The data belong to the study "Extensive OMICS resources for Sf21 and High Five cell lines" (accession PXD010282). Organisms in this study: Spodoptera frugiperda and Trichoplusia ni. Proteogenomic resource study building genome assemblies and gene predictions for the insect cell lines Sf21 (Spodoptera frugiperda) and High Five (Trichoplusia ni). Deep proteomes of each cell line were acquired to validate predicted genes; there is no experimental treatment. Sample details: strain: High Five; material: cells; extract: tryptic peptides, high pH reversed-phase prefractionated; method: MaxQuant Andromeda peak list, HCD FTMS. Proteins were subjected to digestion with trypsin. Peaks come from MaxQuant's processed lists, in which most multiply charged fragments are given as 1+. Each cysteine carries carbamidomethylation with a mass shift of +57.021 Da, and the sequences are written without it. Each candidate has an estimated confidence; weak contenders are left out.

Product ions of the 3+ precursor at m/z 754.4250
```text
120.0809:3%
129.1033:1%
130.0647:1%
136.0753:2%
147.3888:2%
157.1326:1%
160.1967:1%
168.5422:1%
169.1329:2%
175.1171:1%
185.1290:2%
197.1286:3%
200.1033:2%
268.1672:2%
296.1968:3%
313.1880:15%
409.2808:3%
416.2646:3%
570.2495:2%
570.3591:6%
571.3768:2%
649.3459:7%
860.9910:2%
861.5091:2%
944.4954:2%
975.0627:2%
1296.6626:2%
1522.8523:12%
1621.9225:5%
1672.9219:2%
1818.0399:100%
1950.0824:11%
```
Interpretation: IAQMPVVLIPIHFDRDAAVR
Confidence: 90%
Chemical formula: C103H169N29O26S
Calculated mass: 2260.2514 Da
Precursor error: +0.8 ppm
Bonds covered: 8 of 19
Source protein: GMP synthase (glutamine-hydrolyzing) (LOC113499351, A0A7E5W4L0)
Protein positions: 618-637
Taxon: Trichoplusia ni
Neutral mass: 2260.253 Da
Residues the ladder does not order: I1-A2, L8-D16, A17-V19
Peak annotations: 175.1171 y1; 416.2646 y4; 1522.8523 y13; 1621.9225 y14; 860.9910 y15 2+; 1818.0399 y16; 185.1290 b2; 313.1880 b3; 157.1326 a2; 169.1329 int PV-CO; 197.1286 int PV; 200.1033 int AQ; 296.1968 int PVV; 409.2808 int PVVL; 120.0809 imm. F